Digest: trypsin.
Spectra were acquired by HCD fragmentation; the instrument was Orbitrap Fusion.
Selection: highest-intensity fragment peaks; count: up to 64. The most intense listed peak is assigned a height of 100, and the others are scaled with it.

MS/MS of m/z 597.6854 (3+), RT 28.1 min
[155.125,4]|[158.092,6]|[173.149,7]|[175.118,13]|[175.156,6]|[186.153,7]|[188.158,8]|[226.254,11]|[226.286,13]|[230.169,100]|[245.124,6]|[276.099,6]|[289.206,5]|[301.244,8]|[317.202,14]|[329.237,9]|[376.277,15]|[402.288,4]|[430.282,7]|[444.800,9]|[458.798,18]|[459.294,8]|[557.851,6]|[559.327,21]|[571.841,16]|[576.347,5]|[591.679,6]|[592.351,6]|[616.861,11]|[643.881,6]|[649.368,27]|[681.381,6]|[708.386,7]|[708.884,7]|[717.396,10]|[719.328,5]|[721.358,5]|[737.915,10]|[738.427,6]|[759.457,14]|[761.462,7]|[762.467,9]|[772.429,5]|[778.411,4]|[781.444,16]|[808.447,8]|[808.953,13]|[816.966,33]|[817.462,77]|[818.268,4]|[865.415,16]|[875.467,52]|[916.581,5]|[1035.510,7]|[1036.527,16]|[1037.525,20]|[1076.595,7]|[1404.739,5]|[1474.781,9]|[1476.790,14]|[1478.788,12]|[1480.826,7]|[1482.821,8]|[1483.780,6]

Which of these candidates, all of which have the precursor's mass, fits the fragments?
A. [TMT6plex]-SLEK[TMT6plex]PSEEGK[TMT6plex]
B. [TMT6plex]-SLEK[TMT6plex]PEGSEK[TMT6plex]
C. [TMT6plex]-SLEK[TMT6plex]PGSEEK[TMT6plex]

B, peptide [TMT6plex]-SLEK[TMT6plex]PEGSEK[TMT6plex]. Match counts for b and y ions: 12 for A, 16 for B and 13 for C.

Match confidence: 99%
Peak labels: 230.169 cleaved tag, 289.206 a1, 317.202 b1, 376.277 y1, 402.288 a2, 430.282 b2, 458.798 b4^2, 559.327 b3, 571.841 b6^2, 591.679 p-H2O^3, 592.351 y3, 616.861 y7^2, 643.881 b8^2, 649.368 y4, 681.381 y8^2, 708.386 b9^2, 708.884 b9^2 M+1, 737.915 y9^2, 778.411 y5, 875.467 y6, 916.581 b4